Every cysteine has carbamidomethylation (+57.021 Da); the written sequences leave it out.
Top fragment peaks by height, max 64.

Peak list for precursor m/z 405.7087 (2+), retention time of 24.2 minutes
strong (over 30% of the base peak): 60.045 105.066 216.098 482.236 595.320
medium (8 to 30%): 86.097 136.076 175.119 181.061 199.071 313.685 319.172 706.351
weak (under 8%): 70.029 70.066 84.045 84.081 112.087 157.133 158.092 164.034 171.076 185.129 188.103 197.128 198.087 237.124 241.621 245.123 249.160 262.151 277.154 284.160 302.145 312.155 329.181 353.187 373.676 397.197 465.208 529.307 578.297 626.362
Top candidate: SQIYGSR - 99%
Modifications: none; Chemical formula: C34H55N11O12; Calculated monoisotopic mass: 809.4032 Da; Mass error: -0.4 ppm; Matched intensity: 73%; Bond coverage: 5 of 6; Precursor neutral mass: 809.403 Da
Marked peaks: 175.119 is y1 | 262.151 is y2 | 319.172 is y3 | 482.236 is y4 | 241.621 is y4++ | 595.320 is y5 | 216.098 is b2 | 329.181 is b3 | 158.092 is y1-NH3 | 245.123 is y2-NH3 | 302.145 is y3-NH3 | 465.208 is y4-NH3 | 578.297 is y5-NH3 | 706.351 is y6-NH3 | 353.187 is y6-H2O++ | 198.087 is b2-H2O | 199.071 is b2-NH3 | 312.155 is b3-NH3 | 60.045 is a1 | 188.103 is a2 | 397.197 is precursor-NH3++ | 249.160 is int IY-CO | 277.154 is int IY | 84.045 is imm Q-NH3 | 86.097 is imm L/I | 112.087 is imm R-NH3 | 136.076 is imm Y

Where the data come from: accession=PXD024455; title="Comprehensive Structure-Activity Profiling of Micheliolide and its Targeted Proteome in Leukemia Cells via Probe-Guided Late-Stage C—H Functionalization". Organism of origin: Homo sapiens. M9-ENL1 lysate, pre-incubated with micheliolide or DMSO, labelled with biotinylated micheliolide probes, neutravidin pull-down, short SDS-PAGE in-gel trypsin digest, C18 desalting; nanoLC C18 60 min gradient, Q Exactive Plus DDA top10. Sample details: strain: M9-ENL1; material: cell lysate; extract: neutravidin pull-down with biotinylated micheliolide probe. Protease for the digest: trypsin. Fragment spectra were generated by HCD and measured on Q Exactive Plus.